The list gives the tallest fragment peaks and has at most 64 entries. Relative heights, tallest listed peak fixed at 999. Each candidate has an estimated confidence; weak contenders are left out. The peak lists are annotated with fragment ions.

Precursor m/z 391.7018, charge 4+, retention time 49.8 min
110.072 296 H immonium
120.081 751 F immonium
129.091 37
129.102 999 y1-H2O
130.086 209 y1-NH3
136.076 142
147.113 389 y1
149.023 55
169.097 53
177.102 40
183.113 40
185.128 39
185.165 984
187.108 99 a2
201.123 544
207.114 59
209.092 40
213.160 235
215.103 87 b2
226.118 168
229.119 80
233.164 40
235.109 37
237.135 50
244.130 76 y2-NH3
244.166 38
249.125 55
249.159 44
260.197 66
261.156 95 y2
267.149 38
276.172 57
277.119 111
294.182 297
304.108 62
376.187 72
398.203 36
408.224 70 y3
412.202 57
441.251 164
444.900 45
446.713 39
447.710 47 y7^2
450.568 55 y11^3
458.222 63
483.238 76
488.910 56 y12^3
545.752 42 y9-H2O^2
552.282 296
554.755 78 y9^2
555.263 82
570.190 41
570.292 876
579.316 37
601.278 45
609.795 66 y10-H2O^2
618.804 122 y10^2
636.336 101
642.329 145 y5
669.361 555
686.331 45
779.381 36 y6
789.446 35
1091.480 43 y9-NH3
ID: VDIKDVDHSFFNK
Est. probability: 99%
Modifications: none
Theoretical neutral mass: 1562.7729 Da
Intensity explained: 38%
Backbone bonds with an ion: 10 of 12
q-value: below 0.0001

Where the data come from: Taxonomy: Maribacter sp. MAR_2009_72. Conditions of this sample: strain: MAR_2009_72 (DSM 29384); material: cells; medium: HaHa_100V with 0.3 g/L casamino acids; treatment: galactose; dose: 2 g/L; time: harvest at OD600 0.25. The proteins underwent trypsin digestion. Which instrument and fragmentation? Q Exactive HF and HCD.